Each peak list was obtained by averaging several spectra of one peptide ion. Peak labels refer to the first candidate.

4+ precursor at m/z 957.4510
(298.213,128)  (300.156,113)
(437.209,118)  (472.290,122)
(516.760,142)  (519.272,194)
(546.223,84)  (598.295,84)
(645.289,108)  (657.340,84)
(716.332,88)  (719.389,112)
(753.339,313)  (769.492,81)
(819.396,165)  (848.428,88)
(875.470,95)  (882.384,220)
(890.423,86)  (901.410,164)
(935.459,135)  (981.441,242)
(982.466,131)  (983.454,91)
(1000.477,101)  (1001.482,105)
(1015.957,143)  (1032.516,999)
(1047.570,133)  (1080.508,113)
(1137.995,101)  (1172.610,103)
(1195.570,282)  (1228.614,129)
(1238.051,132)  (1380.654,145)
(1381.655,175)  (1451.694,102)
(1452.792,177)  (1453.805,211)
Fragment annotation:
519.272: y5
719.389: y7
848.428: y8
935.459: y9
1032.516: y10
516.760: y10++
1195.570: y11
598.295: y11++
1380.654: y13
1451.694: y14
300.156: b3
546.223: b5
645.289: b6
716.332: b7
983.454: b10-H2O
1381.655: y13 isotope
Best hit: AEVMDVAN[+0.9840]AVLDGTDAVMLSAETAAGQYPSETVAAMAR - 75% / AEVMDVANAVLDGTDAVMLSAETAAGQ[+0.9840]YPSETVAAMAR - 15%
Organism: Escherichia coli

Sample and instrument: The sample under study is from Escherichia coli. The experiment used HCD for fragmentation.